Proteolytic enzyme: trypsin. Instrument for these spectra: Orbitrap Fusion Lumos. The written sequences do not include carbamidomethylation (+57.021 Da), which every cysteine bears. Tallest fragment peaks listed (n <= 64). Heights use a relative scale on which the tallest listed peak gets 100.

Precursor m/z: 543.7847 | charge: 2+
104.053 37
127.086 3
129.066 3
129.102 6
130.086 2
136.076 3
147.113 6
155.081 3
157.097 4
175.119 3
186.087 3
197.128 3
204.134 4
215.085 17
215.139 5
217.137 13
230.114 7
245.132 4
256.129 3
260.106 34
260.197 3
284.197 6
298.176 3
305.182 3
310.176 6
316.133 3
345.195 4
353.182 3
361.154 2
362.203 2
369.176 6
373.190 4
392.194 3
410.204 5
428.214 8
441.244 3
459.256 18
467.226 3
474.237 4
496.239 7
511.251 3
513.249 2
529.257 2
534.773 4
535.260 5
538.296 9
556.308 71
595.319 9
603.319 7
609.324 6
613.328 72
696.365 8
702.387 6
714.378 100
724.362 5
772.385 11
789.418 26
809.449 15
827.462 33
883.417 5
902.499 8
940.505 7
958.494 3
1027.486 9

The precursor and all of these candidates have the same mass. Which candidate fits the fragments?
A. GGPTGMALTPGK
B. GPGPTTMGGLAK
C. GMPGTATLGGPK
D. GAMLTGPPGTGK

D = GAMLTGPPGTGK. Matched b and y ions by option: 3 for A, 4 for B, 1 for C and 14 for D.

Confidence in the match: secure
Peaks accounted for:
mz,ion
104.053,imm. M
127.086,internal GP-CO
129.066,b2
129.102,y1-H2O
130.086,y1-NH3
147.113,y1
155.081,internal GP
197.128,internal LT-H2O
204.134,y2
215.139,internal LT
217.137,internal ML-CO
245.132,internal ML
256.129,internal TGP
260.106,b3
305.182,y3
345.195,a4
353.182,internal TGPP
362.203,y4
373.190,b4
410.204,internal PPGTG
441.244,y5-H2O
459.256,y5
474.237,b5
513.249,b6-H2O
534.773,prec-H2O++
538.296,y6-H2O
556.308,y6
595.319,y7-H2O
613.328,y7
696.365,y8-H2O
714.378,y8
809.449,y9-H2O
827.462,y9
958.494,y10
Likely interfering peptide: GGAQYIGEYK [z=2] - b3 186.087, y2 310.176, y4 496.239, y5 609.324, y6 772.385